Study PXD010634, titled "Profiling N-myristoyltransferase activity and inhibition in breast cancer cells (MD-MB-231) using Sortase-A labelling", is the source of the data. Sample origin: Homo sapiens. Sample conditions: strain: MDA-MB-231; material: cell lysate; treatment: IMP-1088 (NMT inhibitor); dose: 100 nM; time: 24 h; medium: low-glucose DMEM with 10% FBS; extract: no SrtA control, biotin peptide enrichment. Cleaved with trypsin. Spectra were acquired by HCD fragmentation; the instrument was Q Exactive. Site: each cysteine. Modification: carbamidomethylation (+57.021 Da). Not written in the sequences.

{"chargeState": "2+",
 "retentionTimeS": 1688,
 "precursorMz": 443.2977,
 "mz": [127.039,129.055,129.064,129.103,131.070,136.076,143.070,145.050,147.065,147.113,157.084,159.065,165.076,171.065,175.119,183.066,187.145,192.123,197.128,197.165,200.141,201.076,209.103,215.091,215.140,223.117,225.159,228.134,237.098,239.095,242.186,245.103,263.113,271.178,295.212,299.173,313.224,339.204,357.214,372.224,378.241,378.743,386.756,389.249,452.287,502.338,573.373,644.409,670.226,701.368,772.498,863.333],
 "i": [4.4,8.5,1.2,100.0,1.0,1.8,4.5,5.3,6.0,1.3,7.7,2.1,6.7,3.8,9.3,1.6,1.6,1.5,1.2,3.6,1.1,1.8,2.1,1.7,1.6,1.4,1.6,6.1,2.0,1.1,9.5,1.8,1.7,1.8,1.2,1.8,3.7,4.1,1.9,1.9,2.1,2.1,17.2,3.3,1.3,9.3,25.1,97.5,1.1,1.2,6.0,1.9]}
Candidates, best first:
* LKAAITIR | 0.99
Molecular formula: C40H76N12O10
Calculated monoisotopic mass: 884.5807 Da
Precursor error: +0.1 ppm
Organism: Homo sapiens
Ion assignments:
m/z 644.409: y6
m/z 573.373: y5
m/z 386.756: y7++
m/z 242.186: b2
m/z 502.338: y4
m/z 175.119: y1
m/z 772.498: y7
m/z 313.224: b3
m/z 389.249: y3
m/z 378.241: y7-NH3++
m/z 357.214: int(AAIT)
m/z 372.224: y3-NH3
m/z 271.178: y2-NH3
m/z 187.145: int(IT-CO)
m/z 215.140: int(IT)
m/z 225.159: b2-NH3
m/z 295.212: b3-H2O
m/z 197.128: int(IT-H2O)
m/z 200.141: int(KA)